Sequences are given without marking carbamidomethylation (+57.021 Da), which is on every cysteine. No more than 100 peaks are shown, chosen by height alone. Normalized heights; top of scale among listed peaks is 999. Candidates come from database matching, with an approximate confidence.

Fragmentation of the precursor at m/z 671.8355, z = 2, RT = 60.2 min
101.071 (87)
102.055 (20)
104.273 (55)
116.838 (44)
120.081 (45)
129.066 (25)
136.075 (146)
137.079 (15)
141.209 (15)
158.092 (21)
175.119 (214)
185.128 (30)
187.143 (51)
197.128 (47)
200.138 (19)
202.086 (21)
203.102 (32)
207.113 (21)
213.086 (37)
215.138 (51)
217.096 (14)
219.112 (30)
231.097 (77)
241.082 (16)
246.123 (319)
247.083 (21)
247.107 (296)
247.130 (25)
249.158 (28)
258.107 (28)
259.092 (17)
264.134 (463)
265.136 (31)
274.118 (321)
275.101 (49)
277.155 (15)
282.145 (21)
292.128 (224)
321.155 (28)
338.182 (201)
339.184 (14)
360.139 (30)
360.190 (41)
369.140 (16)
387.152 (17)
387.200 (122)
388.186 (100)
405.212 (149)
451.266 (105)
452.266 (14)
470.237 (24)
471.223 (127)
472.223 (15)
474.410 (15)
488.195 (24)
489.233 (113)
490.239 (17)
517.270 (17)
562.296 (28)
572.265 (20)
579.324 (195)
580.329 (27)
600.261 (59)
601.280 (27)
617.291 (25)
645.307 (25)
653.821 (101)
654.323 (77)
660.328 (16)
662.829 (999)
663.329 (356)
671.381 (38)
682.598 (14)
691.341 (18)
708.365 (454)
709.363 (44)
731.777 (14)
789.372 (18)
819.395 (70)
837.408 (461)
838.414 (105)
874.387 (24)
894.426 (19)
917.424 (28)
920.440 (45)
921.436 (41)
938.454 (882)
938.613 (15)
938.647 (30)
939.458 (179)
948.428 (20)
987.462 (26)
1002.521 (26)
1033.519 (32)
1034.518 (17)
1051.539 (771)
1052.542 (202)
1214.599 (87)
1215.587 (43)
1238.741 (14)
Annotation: 101.071 -> a(1), 102.055 -> imm(E), 136.075 -> imm(Y), 137.079 -> imm(Y) isotope, 158.092 -> y(1)-NH3, 175.119 -> y(1), 187.143 -> internal-LT-CO, 197.128 -> internal-LT-H2O, 203.102 -> internal-TE-CO, 213.086 -> internal-TE-H2O, 215.138 -> internal-LT, 231.097 -> internal-TE, 241.082 -> internal-EE-H2O, 249.158 -> internal-YL-CO, 258.107 -> internal-EQ, 259.092 -> internal-EE, 264.134 -> a(2), 265.136 -> a(2) isotope, 274.118 -> b(2)-H2O, 275.101 -> b(2)-NH3, 277.155 -> internal-YL, 292.128 -> b(2), 321.155 -> y(2)-NH3, 338.182 -> y(2), 339.184 -> y(2) isotope, 360.139 -> internal-TEE, 369.140 -> internal-EEQ-H2O, 387.152 -> internal-EEQ, 387.200 -> b(3)-H2O, 388.186 -> b(3)-NH3, 405.212 -> b(3), 451.266 -> y(3), 452.266 -> y(3) isotope, 488.195 -> internal-TEEQ, 489.233 -> b(4)-NH3, 490.239 -> b(4)-NH3 isotope, 517.270 -> y(8)-H2O++, 562.296 -> y(4)-NH3, 579.324 -> y(4), 580.329 -> y(4) isotope, 617.291 -> b(5)-H2O, 662.829 -> p-H2O++, 663.329 -> p-H2O++ isotope, 691.341 -> y(5)-NH3, 708.365 -> y(5), 709.363 -> y(5) isotope, 819.395 -> y(6)-H2O, 837.408 -> y(6), 838.414 -> y(6) isotope, 874.387 -> b(7)-H2O, 920.440 -> y(7)-H2O, 921.436 -> y(7)-H2O isotope, 938.454 -> y(7), 939.458 -> y(7) isotope, 1033.519 -> y(8)-H2O, 1034.518 -> y(8)-H2O isotope, 1051.539 -> y(8), 1052.542 -> y(8) isotope, 1214.599 -> y(9)
Likeliest peptide: QYLTEEQIYR
Assignment confidence: 99%
Elemental formula: C60H91N15O20; Precursor mass error: -0.0 ppm; Share of listed intensity explained: 81%; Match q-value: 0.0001; Residues the ladder does not order: none

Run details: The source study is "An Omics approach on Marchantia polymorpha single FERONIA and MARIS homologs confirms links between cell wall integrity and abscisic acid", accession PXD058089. Sample origin: Marchantia polymorpha. Experimental condition: run type: fraction series; material: thallus with rhizoids; pooled conditions: Tak-1, Tak-2, Mpfer-1, Mpmri-1; extract: strong cation exchange fractionation; fraction: SCX fraction 6. Protein digestion was performed with trypsin. The mass spectrometer used was Q Exactive Plus, with HCD as the fragmentation method.